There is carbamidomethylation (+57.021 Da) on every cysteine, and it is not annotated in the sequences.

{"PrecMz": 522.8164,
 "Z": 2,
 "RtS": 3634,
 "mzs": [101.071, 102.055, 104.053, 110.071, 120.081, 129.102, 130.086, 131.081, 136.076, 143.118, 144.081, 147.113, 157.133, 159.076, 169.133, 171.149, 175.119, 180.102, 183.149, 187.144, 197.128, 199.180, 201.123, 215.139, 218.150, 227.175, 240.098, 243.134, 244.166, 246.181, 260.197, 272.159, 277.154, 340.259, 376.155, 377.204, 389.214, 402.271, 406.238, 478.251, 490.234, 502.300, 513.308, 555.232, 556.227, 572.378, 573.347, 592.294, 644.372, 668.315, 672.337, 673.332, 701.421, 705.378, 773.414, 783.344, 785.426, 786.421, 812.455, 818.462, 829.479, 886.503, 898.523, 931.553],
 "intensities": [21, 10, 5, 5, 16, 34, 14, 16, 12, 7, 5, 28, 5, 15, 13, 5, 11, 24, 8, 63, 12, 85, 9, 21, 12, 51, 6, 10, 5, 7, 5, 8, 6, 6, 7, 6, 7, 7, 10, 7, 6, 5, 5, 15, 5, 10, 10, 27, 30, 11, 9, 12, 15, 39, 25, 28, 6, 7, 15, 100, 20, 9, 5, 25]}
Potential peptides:
* ILLINTTEK [99%]
Modifications: none; Mass error: -4.2 ppm; Intensity explained: 42%; Backbone bonds with an ion: 7 of 8; Neutral mass: 1043.618 Da
Peak assignments:
  102.055 imm(E)
  129.102 y1-H2O
  130.086 y1-NH3
  147.113 y1
  199.180 a2
  227.175 b2
  340.259 b3
  377.204 y3
  478.251 y4
  592.294 y5
  705.378 y6
  818.462 y7
  898.523 b8
  931.553 y8
Likely also present: TLQEGIALAK (2+), giving b2 215.139, y2 218.150, y4 402.271, y6 572.378, y7 701.421, y8 829.479

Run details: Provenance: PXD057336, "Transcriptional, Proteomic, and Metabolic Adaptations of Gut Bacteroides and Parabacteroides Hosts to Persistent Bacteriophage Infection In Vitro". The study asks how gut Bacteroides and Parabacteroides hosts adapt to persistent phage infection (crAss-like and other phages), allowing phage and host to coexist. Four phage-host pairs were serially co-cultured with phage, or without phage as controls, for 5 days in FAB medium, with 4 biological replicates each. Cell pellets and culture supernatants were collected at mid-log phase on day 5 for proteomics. Protein digestion was performed with trypsin. Data were collected with HCD fragmentation on Orbitrap Exploris 480.